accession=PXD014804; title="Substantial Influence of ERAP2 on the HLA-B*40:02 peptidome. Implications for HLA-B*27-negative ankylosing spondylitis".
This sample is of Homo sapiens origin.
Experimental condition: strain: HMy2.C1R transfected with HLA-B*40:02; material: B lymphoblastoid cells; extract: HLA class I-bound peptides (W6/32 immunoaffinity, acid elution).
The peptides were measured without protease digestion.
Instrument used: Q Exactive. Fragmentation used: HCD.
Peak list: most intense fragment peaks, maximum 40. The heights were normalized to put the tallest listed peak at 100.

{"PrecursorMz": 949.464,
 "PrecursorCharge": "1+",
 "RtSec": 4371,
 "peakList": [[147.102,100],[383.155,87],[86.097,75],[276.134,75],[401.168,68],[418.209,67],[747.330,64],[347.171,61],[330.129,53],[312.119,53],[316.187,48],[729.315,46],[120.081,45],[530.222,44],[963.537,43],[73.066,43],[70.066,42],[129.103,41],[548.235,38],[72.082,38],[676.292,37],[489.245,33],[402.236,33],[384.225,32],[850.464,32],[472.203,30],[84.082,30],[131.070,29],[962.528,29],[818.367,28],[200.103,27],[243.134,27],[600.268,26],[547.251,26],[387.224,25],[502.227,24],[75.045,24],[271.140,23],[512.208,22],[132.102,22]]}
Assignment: EEAAFQAAL
Conf.: 99%
Also possible: n/a
Modifications: none | Calculated mass: 948.4553 Da | Matched intensity: 49% | Bond coverage: 6 of 8 | Protein: E3 ubiquitin-protein ligase RNF166 (RNF166, Q96A37) | Taxon: Homo sapiens | Precursor neutral mass: 948.457 Da | Order not shown by the fragments: E1-A3
Annotated peaks:
- Imm-L/I, 86.097
- Imm-F, 120.081
- y1, 132.102
- internal QAA, 271.140
- b3, 330.129
- internal AFQ, 347.171
- b4-H2O, 383.155
- y4-H2O, 384.225
- b4, 401.168
- y4, 402.236
- internal AAFQ, 418.209
- b5-H2O, 530.222
- b5, 548.235
- b6, 676.292
- b7-H2O, 729.315
- b7, 747.330
- b8, 818.367